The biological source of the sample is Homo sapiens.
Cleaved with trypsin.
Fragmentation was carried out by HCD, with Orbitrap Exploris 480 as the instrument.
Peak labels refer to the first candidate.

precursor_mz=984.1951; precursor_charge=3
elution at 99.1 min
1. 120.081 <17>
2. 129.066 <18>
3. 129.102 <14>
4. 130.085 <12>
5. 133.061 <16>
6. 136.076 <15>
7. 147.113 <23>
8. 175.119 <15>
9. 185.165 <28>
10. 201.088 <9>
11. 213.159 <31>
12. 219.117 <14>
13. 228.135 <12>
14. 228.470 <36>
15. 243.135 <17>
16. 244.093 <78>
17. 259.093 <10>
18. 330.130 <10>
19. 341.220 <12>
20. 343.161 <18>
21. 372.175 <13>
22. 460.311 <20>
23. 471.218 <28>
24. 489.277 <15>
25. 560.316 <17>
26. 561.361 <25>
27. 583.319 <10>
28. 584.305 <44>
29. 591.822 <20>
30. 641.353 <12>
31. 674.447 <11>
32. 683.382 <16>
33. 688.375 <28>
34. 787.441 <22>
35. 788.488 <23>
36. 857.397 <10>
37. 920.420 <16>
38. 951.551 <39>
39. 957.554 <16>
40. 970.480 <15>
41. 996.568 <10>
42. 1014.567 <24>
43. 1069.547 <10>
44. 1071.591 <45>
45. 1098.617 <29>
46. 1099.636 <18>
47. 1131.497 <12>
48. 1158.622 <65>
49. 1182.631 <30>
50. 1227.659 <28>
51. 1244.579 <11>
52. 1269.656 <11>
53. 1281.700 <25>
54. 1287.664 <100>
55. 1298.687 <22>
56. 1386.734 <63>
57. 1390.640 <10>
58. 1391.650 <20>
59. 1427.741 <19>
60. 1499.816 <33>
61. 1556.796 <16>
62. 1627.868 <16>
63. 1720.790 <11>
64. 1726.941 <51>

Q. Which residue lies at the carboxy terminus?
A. Lysine, i.e. K.

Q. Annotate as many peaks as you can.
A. 147.113 -> y1 +K; 460.311 -> y4 +SLI; 561.361 -> y5 +T; 674.447 -> y6 +I; 788.488 -> y7 +N; 951.551 -> y8 +Y; 1098.617 -> y9 +F; 1227.659 -> y10 +E; 1298.687 -> y11 +A; 1427.741 -> y12 +E; 1556.796 -> y13 +E; 213.159 -> b2 +LV; 996.568 -> b9; 1182.631 -> b11 +EG; 591.822 -> b11^2; 1281.700 -> b12 +V; 641.353 -> b12^2; 129.102 -> y1-H2O; 130.085 -> y1-NH3; 185.165 -> a2; 330.130 -> internal AEE; 372.175 -> internal LEE; 120.081 -> F immonium; 136.076 -> Y immonium

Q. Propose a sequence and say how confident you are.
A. LVINKDLAEEGVLEEAEFYNITSLIK
Match confidence: confident, 99%

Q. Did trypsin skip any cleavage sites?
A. The count is 1, after K5.